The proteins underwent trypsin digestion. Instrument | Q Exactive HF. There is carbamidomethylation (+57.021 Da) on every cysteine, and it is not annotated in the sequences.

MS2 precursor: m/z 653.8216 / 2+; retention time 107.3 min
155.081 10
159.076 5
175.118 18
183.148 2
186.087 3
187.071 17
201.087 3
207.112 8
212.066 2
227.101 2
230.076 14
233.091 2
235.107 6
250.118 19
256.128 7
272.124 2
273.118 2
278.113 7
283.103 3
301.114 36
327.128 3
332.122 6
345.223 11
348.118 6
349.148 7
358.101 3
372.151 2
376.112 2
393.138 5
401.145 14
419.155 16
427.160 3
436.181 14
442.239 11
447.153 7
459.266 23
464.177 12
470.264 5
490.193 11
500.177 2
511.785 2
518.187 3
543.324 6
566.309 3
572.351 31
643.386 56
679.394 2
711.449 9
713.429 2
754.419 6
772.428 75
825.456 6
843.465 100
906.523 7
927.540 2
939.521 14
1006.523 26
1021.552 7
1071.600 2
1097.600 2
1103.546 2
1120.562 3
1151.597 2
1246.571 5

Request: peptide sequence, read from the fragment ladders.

The neutral mass of the precursor (m/z 653.8216, 2+) is 1305.629 Da.

The y series is read from the C-terminus and starts from water plus a proton (19.018):
y1 175.118: +156.100 = R
y3 345.223: +170.105 = a mass that would fit A + V, or G + L/I
y4 459.266: +114.043 = N
y5 572.351: +113.085 = L/I
y6 643.386: +71.035 = A
y7 772.428: +129.042 = E
y8 843.465: +71.037 = A
y9 1006.523: +163.058 = Y
MH+ minus the last y ion: 300.11 = a mass that would fit H + Y, or N + W

b ladder, read from the N-terminal end, beginning with a proton (1.007):
b2 186.087: +185.080 = a mass that would fit A + N, or G + Q
b3 301.114: +115.027 = D
b4 464.177: +163.063 = Y

The steps fix [gap 185.080]DYAEALN[gap 170.105]R, where a mass stands for residues that they leave open. Read L as L or I.

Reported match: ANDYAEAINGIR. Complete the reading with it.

The gap of 185.080 is AN, calculated 185.080.
The gap of 170.105 is GI, calculated 170.106.
The peptide's calculated mass is 1305.631 Da.

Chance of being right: 99%
Peak identities: 175.12 y1, 345.22 y3, 459.27 y4, 572.35 y5, 643.39 y6, 772.43 y7, 843.47 y8, 1006.52 y9, 186.09 b2, 301.11 b3, 464.18 b4, 442.24 y4-NH3, 754.42 y7-H2O, 825.46 y8-H2O, 1103.55 y10-H2O, 283.10 b3-H2O, 447.15 b4-NH3, 518.19 b5-NH3, 273.12 a3, 436.18 a4, 201.09 internal AE, 207.11 internal YA-CO, 230.08 internal ND, 235.11 internal YA, 272.12 internal AEA, 393.14 internal NDY